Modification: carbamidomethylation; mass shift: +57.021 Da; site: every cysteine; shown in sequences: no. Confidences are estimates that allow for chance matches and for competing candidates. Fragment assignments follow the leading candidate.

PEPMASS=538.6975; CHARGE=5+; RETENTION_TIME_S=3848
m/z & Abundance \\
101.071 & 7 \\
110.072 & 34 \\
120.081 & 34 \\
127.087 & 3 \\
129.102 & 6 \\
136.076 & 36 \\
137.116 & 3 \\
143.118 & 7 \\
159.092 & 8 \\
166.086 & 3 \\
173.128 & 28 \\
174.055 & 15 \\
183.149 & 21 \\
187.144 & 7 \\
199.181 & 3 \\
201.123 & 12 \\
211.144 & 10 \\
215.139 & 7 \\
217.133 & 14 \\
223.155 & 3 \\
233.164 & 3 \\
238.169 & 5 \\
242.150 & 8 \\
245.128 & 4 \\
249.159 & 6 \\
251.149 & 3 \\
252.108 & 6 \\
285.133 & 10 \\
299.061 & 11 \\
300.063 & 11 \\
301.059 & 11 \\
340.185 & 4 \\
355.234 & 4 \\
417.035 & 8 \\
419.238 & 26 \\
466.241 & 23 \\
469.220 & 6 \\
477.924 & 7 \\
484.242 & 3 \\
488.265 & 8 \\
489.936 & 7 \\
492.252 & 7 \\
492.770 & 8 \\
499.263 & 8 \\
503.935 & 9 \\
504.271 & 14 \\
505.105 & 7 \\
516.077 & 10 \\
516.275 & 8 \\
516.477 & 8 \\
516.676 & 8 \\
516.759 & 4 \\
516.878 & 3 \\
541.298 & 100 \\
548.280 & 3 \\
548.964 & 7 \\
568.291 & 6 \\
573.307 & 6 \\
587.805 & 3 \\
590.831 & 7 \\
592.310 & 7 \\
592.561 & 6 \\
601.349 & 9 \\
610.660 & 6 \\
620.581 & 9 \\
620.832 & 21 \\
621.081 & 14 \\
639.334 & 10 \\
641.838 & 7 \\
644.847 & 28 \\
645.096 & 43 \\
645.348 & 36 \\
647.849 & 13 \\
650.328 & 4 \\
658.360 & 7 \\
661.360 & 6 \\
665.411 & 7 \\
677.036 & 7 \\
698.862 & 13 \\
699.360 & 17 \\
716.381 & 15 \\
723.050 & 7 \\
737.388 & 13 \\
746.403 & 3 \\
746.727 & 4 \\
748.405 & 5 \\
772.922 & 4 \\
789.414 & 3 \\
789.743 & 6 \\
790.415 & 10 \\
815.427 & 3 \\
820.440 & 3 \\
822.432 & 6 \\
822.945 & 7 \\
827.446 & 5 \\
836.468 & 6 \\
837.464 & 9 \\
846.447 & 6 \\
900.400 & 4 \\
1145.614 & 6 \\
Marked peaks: 837.464 is y7+, 419.238 is y7++, 492.770 is y8++ +F, 541.298 is y9++ +P, 590.831 is y10++ +V, 647.849 is y11++ +N, 716.381 is y12++ +H, 477.924 is y12+++, 772.922 is y13++ +I, 846.447 is y14++ +F, 639.334 is y16+++ +SH, 677.036 is y17+++ +I, 746.403 is y19+++ +AH, 789.414 is y20+++ +E, 516.077 is y22^5 +PL, 211.144 is b2+ +LP, 661.360 is b6+, 1145.614 is b10+, 573.307 is b10++, 503.935 is b13+++ +IHN, 820.440 is y7-NH3+, 183.149 is a2+, 340.185 is int PLE, 548.280 is int PLEAH, 101.071 is immonium Q, 110.072 is immonium H, 120.081 is immonium F, 504.271 is b13+++ isotope, 516.275 is y22^5 isotope, 516.477 is y22^5 2nd isotope, 516.676 is y22^5 3rd isotope, 789.743 is y20+++ isotope
Candidates: {"LPLEAHISHFIHNVPFPSPQRPR": "firm, 99%"}
Calculated mass: 2688.4401 Da; Mass error: +4.1 ppm; Matched intensity: 39%; Bond coverage: 14 of 22; Protein match: DENN domain-containing protein 4B (DENND4B, O75064); Organism: Homo sapiens; Neutral mass: 2688.451 Da; Residues the ladder does not order: A5-H6, S8-H9, P17-R23

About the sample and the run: Source species: Homo sapiens. The sample: extract: diGly (K-epsilon-GG) ubiquitin remnant enrichment; method: triplex SILAC (light/medium/heavy), basic reversed-phase fractionation, Q Exactive; silac mix: light DMSO, medium lenalidomide 1 uM, heavy lenalidomide 10 uM; fraction: 4. Digestion was done with trypsin. Peptide fragmentation: HCD.